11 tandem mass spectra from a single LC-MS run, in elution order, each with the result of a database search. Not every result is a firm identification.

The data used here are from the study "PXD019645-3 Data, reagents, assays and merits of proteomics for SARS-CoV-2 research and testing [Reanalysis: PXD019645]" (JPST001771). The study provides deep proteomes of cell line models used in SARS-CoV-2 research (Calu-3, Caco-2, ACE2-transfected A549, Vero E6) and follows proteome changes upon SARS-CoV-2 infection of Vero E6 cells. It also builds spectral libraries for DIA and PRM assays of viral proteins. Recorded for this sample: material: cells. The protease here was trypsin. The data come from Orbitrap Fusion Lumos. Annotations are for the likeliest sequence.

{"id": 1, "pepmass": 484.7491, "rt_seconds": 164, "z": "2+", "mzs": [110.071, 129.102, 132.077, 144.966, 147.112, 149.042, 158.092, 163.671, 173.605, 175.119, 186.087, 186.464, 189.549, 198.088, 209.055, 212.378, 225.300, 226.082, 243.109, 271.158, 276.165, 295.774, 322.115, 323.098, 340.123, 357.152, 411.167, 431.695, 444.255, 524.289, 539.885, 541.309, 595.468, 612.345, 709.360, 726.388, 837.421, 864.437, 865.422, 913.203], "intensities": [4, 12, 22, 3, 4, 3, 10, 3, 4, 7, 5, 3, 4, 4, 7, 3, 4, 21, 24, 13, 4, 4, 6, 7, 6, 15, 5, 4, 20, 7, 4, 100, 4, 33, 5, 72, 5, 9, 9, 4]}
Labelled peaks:
175.119,y1 +R
276.165,y2 +T
444.255,y4 +PA
541.309,y5 +P
271.158,y5^2
612.345,y6 +A
726.388,y7 +N
243.109,b2 +NQ
357.152,b3 +N
158.092,y1-NH3
709.360,y7-NH3
837.421,y8-NH3
226.082,b2-NH3
340.123,b3-NH3
186.087,int(NA)
Candidates: {"NQNAPPATR": "high, 99%"}
Theoretical neutral mass: 967.4835 Da; Intensity explained: 71%

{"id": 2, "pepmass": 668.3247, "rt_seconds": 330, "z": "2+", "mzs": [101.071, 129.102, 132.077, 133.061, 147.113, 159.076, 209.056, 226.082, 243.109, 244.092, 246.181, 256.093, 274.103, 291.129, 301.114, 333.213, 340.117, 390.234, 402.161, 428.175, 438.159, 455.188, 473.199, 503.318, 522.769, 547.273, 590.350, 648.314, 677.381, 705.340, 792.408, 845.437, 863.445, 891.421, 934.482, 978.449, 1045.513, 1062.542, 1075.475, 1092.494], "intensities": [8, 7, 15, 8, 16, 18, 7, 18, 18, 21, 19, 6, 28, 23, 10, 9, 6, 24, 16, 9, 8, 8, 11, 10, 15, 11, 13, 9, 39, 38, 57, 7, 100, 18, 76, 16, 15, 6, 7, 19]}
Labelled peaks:
147.113,y1 +K
246.181,y2 +V
333.213,y3 +S
390.234,y4 +G
503.318,y5 +L
590.350,y6 +S
677.381,y7 +S
792.408,y8 +D
863.445,y9 +A
934.482,y10 +A
1062.542,y11 +Q
159.076,b2 +TG
274.103,b3 +D
402.161,b4 +Q
473.199,b5 +A
129.102,y1-H2O
845.437,y9-H2O
1045.513,y11-NH3
522.769,y11-H2O^2
256.093,b3-H2O
455.188,b5-H2O
244.092,int(DQ)
301.114,int(GDQ)
101.071,imm. Q
Candidates: {"TGDQAADSSLGSVK": "high, 99%"}
Theoretical neutral mass: 1334.6314 Da; Intensity explained: 70%

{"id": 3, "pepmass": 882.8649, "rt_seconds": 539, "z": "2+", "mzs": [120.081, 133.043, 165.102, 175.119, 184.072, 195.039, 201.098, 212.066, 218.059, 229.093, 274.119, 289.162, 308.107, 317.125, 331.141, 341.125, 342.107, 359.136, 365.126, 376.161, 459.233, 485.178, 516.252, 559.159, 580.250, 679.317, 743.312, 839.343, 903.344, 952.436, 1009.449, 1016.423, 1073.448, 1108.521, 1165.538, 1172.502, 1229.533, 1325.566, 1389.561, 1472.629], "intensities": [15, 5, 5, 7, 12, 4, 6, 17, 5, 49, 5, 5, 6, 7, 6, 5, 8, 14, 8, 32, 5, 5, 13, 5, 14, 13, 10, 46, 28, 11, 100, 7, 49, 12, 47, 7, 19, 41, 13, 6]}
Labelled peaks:
175.119,y1 +R
289.162,y2 +N
580.250,y5 +GSM[Oxidation]
743.312,y6 +Y
903.344,y7 +C[Carbamidomethyl]
1016.423,y8 +I
1073.448,y9 +G
1172.502,y10 +V
1229.533,y11 +G
1389.561,y12 +C[Carbamidomethyl]
229.093,b2 +NN
376.161,b3 +F
459.233,y4-CH4SO
516.252,y5-CH4SO
679.317,y6-CH4SO
839.343,y7-CH4SO
1009.449,y9-CH4SO
1108.521,y10-CH4SO
1165.538,y11-CH4SO
1325.566,y12-CH4SO
1472.629,y13-CH4SO
212.066,b2-NH3
359.136,b3-NH3
201.098,a2
218.059,int(C[Carbamidomethyl]G)
308.107,int(FC[Carbamidomethyl])
317.125,int(C[Carbamidomethyl]GV)
331.141,int(GIC[Carbamidomethyl])
365.126,int(FC[Carbamidomethyl]G)
120.081,imm. F
133.043,imm. C(cam)
Candidates: {"NNFC[Carbamidomethyl]GVGIC[Carbamidomethyl]YGSM[Oxidation]NR": "high, 99%"}
Theoretical neutral mass: 1763.7178 Da; Intensity explained: 91%

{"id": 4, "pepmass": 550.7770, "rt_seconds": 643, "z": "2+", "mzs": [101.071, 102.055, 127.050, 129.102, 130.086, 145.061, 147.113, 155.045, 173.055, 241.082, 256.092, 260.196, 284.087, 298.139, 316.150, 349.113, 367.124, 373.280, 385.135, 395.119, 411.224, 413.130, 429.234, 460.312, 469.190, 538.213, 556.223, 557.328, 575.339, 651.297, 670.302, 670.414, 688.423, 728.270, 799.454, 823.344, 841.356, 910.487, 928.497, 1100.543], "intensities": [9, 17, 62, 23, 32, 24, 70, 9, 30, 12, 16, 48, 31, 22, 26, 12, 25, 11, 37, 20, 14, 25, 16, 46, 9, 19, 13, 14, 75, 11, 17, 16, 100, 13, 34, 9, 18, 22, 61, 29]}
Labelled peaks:
147.113,y1 +K
260.196,y2 +I
256.092,b3 +[Gln->pyro-Glu]-QSG
385.135,b4 +E
841.356,b8
129.102,y1-H2O
130.086,y1-NH3
367.124,b4-H2O
823.344,b8-H2O
1100.543,precursor
101.071,imm. Q
102.055,imm. E
Candidates: {"[Gln->pyro-Glu]-QSGEILDDIK": "fairly high, 90%"}
Theoretical neutral mass: 1099.5397 Da; Intensity explained: 30%

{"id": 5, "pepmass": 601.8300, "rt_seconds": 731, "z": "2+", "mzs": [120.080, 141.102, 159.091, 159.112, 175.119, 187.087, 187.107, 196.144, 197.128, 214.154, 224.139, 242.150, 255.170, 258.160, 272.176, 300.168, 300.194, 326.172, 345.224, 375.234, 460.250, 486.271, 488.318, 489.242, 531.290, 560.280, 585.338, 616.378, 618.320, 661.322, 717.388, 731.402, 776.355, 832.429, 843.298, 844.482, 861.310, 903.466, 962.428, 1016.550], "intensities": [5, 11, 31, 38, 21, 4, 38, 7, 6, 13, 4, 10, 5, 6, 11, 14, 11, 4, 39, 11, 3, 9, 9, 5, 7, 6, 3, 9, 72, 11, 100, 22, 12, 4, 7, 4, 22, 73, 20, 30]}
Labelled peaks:
175.119,y1 +R
345.224,y3 +GL
460.250,y4 +D
531.290,y5 +A
618.320,y6 +S
717.388,y7 +V
903.466,y8 +W
1016.550,y9 +L
187.107,b2 +SV
300.194,b3 +L
486.271,b4 +W
585.338,b5 +V
159.112,a2
272.176,int(LW-CO)
300.168,int(LW)
159.091,imm. W
Candidates: {"SVLWVSADGLR": "high, 99%"}
Theoretical neutral mass: 1201.6455 Da; Intensity explained: 70%

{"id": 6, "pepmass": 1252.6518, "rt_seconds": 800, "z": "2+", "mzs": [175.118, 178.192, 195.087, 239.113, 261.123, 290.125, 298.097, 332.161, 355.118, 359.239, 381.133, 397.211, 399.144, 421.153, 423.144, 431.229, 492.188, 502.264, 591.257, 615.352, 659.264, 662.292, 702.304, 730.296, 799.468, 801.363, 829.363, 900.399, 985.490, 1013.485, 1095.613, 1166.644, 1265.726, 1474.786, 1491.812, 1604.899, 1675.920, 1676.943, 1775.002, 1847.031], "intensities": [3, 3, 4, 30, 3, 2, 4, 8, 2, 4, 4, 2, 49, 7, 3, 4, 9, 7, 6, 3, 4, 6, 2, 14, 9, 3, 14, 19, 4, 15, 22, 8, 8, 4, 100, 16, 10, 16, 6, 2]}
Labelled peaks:
175.118,y1 +R
359.239,y3 +AL
799.468,y7
1095.613,y10 +PAQ
1166.644,y11 +A
1265.726,y12 +V
1491.812,y14 +PE
1604.899,y15 +L
1675.920,y16 +A
1775.002,y17 +V
239.113,b2 +TH
399.144,b3 +C[Carbamidomethyl]
659.264,b5 +PY
730.296,b6 +A
829.363,b7 +V
900.399,b8 +A
1013.485,b9 +L
1474.786,y14-NH3
381.133,b3-H2O
702.304,a6
985.490,a9
261.123,int(PY)
298.097,int(HC[Carbamidomethyl])
332.161,int(PYA)
421.153,int(C[Carbamidomethyl]PY)
431.229,int(PYAV)
492.188,int(C[Carbamidomethyl]PYA)
502.264,int(PYAVA)
615.352,int(PYAVAL)
Candidates: {"THC[Carbamidomethyl]PYAVALPEVAPAQPLTEALR": "high, 99%"}
Theoretical neutral mass: 2503.2893 Da; Intensity explained: 89%

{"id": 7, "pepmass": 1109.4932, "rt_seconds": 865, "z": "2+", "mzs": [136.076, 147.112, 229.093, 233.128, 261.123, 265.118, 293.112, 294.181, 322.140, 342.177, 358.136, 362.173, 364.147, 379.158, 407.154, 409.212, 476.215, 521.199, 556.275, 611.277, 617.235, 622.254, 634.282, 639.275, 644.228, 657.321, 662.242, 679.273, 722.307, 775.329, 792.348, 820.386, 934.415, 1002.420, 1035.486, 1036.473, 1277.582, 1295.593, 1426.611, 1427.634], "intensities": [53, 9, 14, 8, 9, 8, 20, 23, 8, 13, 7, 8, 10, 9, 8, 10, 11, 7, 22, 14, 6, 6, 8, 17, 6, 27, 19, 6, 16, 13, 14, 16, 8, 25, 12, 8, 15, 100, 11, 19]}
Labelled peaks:
147.112,y1 +K
294.181,y2 +F
409.212,y3 +D
556.275,y4 +F
657.321,y5 +T
820.386,y6 +Y
934.415,y7 +N
1035.486,y8 +T
1295.593,y10 +PY
1426.611,y11 +M
322.140,b3 +SAY
679.273,b6 +ENN
792.348,b7 +L
1277.582,y10-H2O
662.242,b6-NH3
775.329,b7-NH3
1002.420,b9-H2O
229.093,int(NN)
233.128,int(PY-CO)
261.123,int(PY)
265.118,int(YT)
293.112,int(YE)
342.177,int(NNL)
358.136,int(ENN)
362.173,int(PYT)
364.147,int(AYE)
379.158,int(YTN)
407.154,int(YEN)
476.215,int(PYTN)
521.199,int(YENN)
639.275,int(PYTNY)
136.076,imm. Y
Candidates: {"SAYENNLMPYTNYTFDFK": "high, 99%"}
Theoretical neutral mass: 2216.9725 Da; Intensity explained: 87%

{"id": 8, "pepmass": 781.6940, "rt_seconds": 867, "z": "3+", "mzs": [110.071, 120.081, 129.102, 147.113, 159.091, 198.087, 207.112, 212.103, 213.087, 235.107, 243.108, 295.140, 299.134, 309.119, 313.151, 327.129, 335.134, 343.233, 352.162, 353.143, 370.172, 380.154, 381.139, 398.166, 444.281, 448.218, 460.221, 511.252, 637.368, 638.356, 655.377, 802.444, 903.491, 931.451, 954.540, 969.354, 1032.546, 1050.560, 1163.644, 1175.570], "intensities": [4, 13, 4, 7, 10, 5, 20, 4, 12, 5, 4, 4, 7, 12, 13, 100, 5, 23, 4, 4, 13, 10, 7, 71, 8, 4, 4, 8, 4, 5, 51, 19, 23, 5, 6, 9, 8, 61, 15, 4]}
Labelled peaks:
147.113,y1 +K
954.540,y8
969.354,b9
129.102,y1-H2O
110.071,imm. H
120.081,imm. F
159.091,imm. W
Candidates: {"DEHEGETGNWFSPFIEALHK": "low, 60%"}

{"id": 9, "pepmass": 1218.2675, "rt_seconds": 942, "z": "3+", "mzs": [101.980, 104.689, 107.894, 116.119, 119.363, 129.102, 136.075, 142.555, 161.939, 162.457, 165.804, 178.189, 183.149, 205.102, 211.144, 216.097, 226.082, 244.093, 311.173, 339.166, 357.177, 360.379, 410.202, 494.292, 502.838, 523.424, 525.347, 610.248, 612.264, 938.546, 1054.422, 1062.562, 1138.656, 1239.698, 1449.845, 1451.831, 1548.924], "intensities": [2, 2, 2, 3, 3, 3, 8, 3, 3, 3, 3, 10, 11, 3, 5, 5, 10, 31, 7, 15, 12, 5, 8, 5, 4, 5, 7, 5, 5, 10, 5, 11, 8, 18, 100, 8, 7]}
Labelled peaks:
525.347,y4
938.546,y8
1138.656,y10 +TV
1239.698,y11 +T
1449.845,y13 +PI
1548.924,y14 +V
244.093,b2 +EN
357.177,b3 +L
129.102,y1-H2O
226.082,b2-H2O
339.166,b3-H2O
410.202,b4-H2O
612.264,b6-H2O
216.097,a2
183.149,int(PI-CO)
211.144,int(PI)
136.075,imm. Y
Candidates: {"ENLASDMYLISQMDSDQYVPITTVANLDHIKK": "fairly high, 90%"}
Theoretical neutral mass: 3651.7800 Da; Intensity explained: 74%

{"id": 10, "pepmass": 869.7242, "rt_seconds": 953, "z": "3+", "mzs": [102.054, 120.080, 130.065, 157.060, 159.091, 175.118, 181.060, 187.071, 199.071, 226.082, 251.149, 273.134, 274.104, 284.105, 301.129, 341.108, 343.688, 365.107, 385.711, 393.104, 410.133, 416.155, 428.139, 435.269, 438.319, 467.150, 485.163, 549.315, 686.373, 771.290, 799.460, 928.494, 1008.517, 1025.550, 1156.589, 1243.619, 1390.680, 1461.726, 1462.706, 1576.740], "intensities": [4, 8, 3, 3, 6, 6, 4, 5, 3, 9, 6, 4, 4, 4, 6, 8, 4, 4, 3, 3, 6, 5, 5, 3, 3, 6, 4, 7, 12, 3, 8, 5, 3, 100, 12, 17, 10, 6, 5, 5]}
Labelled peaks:
175.118,y1 +R
435.269,y3 +FL
549.315,y4 +N
686.373,y5 +H
343.688,y5^2
799.460,y6 +L
928.494,y7 +E
1025.550,y8 +P
1156.589,y9 +M
1243.619,y10 +S
1390.680,y11 +F
1461.726,y12 +A
1576.740,y13 +D
1008.517,y8-NH3
226.082,b2-H2O
341.108,b3-H2O
428.139,b4-H2O
485.163,b5-H2O
102.054,a1
187.071,int(GE)
251.149,int(LH)
273.134,int(NW-CO)
274.104,int(SGE)
301.129,int(NW)
416.155,int(NWD)
120.080,imm. F
159.091,imm. W
Candidates: {"ENDSGEVNWDAFSMPELHNFLR": "high, 99%"}
Theoretical neutral mass: 2606.1496 Da; Intensity explained: 84%

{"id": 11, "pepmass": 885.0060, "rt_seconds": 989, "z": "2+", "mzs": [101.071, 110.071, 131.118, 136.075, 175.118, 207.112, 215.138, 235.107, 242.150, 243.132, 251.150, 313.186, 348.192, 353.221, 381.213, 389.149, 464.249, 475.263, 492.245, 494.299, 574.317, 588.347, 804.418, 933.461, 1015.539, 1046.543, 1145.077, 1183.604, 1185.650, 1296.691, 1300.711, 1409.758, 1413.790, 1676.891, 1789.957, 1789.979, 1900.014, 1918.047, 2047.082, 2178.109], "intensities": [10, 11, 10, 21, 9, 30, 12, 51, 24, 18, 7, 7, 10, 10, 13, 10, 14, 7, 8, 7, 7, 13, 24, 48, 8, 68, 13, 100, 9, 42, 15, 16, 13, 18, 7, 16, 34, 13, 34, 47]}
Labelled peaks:
574.317,y5
1300.711,y12
1413.790,y13 +L
243.132,b2 +EL
215.138,a2
101.071,imm. Q
Candidates: {"ELILDGSLQLIQEGLK": "fairly high, 90%"}
Theoretical neutral mass: 1767.9982 Da; Intensity explained: 9%